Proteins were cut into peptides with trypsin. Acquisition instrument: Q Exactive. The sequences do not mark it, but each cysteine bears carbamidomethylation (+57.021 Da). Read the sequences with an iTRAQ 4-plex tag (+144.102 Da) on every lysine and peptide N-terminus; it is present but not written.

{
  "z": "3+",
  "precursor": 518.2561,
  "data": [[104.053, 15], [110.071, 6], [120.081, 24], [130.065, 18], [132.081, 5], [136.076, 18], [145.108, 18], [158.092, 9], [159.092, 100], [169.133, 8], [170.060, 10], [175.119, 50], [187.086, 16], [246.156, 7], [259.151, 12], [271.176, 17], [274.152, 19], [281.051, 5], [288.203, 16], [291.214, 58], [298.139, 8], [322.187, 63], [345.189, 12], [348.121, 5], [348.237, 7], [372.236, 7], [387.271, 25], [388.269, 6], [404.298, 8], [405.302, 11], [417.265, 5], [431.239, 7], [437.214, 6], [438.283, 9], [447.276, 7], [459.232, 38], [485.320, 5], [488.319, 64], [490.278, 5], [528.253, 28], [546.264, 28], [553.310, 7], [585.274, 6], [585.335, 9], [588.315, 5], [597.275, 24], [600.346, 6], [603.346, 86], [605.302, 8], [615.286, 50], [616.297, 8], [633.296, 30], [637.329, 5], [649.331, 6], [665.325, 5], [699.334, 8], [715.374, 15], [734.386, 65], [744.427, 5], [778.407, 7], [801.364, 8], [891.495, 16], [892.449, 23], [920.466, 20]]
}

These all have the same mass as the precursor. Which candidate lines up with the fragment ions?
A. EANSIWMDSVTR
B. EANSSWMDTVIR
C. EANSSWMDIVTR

Candidate B, EANSSWMDTVIR.

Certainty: confident, 99%
Ion assignments: {"immonium M": 104.053, "cleaved tag": 145.108, "y(1)-NH3": 158.092, "immonium W": 159.092, "y(1)": 175.119, "a(1)": 246.156, "y(2)-NH3": 271.176, "b(1)": 274.152, "y(2)": 288.203, "b(2)": 345.189, "internal-MDT": 348.121, "y(3)": 387.271, "a(3)": 431.239, "b(3)": 459.232, "y(4)": 488.319, "b(4)-H2O": 528.253, "b(4)": 546.264, "y(5)-H2O": 585.335, "y(5)": 603.346, "a(5)": 605.302, "b(5)-H2O": 615.286, "b(5)": 633.296, "y(6)": 734.386, "b(6)-H2O": 801.364, "y(7)": 920.466}